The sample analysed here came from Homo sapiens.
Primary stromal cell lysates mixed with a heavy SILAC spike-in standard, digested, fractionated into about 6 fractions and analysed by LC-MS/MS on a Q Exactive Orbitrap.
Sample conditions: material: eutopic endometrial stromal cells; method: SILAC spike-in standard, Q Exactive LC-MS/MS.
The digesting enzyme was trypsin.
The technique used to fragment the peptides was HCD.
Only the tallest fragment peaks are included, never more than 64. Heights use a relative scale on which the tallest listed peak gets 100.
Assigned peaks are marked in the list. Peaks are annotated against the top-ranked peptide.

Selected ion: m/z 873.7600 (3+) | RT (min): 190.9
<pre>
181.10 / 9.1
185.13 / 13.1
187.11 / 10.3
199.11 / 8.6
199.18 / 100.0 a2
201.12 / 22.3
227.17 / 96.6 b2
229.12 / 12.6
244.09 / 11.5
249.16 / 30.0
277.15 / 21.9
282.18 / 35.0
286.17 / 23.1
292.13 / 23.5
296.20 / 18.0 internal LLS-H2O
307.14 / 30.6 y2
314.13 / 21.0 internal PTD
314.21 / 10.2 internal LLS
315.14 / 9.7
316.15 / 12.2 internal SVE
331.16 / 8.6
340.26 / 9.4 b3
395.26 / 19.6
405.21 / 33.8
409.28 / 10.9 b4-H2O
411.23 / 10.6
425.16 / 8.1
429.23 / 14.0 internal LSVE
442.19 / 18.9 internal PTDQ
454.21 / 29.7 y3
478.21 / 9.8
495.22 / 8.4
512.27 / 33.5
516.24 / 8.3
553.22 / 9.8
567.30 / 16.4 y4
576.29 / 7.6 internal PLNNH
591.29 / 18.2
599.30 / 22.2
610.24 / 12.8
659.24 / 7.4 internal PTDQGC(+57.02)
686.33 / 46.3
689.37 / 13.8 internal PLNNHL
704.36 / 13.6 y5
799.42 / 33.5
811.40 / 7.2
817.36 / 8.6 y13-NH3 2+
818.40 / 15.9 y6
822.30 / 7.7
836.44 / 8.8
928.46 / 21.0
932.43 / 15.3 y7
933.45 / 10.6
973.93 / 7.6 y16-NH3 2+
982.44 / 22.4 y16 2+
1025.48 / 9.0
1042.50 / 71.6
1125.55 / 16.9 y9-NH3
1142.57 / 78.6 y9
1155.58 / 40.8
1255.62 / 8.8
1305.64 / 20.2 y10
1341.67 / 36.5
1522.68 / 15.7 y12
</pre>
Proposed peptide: ILLSVEPTDQGC(+57.02)YPLNNHLFC(+57.02)K selected as M+1 (fairly confident, 90%)
Chemical formula: C116H180N30O35S2; Intensity explained: 46%; Bond coverage: 12 of 21; Protein match: Filamin-binding LIM protein 1 (FBLIM1, Q8WUP2); Location: 340-361; Taxon: Homo sapiens; Precursor neutral mass: 2618.258 Da (M+1 peak)